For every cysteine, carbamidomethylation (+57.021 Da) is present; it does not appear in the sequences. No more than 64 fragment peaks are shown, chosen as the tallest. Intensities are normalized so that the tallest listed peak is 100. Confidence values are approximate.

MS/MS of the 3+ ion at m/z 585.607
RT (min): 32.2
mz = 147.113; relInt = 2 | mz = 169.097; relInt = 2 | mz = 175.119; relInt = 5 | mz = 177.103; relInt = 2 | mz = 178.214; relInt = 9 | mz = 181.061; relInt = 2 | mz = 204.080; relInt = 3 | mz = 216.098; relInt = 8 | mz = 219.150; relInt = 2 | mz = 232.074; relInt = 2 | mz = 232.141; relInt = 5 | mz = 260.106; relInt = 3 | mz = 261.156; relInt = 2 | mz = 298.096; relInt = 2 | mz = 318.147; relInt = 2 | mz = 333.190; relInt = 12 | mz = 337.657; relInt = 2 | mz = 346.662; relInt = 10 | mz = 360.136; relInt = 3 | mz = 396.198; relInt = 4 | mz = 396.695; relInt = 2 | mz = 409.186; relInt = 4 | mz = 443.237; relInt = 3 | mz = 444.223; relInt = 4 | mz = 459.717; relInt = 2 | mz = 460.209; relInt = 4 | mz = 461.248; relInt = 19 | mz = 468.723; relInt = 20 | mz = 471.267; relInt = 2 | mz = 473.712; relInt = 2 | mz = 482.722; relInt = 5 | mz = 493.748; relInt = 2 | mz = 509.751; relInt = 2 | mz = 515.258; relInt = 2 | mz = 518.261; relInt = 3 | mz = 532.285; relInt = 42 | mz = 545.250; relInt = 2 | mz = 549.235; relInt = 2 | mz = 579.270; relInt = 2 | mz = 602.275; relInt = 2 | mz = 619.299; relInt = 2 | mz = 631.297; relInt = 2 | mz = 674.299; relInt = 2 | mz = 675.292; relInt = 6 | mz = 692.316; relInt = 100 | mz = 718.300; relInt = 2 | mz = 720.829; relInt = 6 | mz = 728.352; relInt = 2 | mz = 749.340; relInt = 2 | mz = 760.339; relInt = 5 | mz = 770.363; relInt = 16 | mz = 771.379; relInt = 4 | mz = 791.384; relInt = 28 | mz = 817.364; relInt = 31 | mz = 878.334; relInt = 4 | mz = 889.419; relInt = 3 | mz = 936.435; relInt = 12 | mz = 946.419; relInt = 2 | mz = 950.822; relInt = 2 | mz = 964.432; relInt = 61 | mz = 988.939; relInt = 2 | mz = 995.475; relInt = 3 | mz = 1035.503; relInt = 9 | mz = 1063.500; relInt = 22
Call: SQVRCEGFVCAQTGR
Confidence: near certain
PTMs: only the fixed ones
Elemental formula: C70H115N25O24S2
Share of listed intensity explained: 84%
Bonds covered: 13 of 14
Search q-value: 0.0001
Protein match: Complement component C8 beta chain (EGK_00817, G7MH97)
Position in protein: 118-132
Protein's organism: Macaca mulatta
Residues the ladder does not order: S1-Q2
Fragment annotation: 175.119 is y1; 204.080 is internal CA-28; 216.098 is b2; 232.074 is internal CA; 232.141 is y2; 260.106 is internal VC; 333.190 is y3; 337.657 is y6-18^2; 346.662 is y6^2; 360.136 is internal CAQ; 396.198 is y7^2; 409.186 is b7^2; 443.237 is y4-18; 444.223 is y4-17; 461.248 is y4; 471.267 is b4; 473.712 is b8-18^2; 482.722 is b8^2; 515.258 is y5-17; 532.285 is y5; 545.250 is internal VRCE; 631.297 is b5; 674.299 is y6-18; 675.292 is y6-17; 692.316 is y6; 720.829 is y12^2; 760.339 is b6; 770.363 is y13^2; 791.384 is y7; 817.364 is b7; 936.435 is a8; 946.419 is b8-18; 964.432 is b8; 995.475 is y9; 1035.503 is a9; 1063.500 is b9

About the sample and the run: Material from Macaca mulatta was analysed. Experimental condition: material: depleted plasma; health: cortical injury of primary motor cortex; time: 14 days after injury (before second infusion). Protein digestion was performed with trypsin. Instrument used: Orbitrap Fusion Lumos. Fragmentation used: HCD.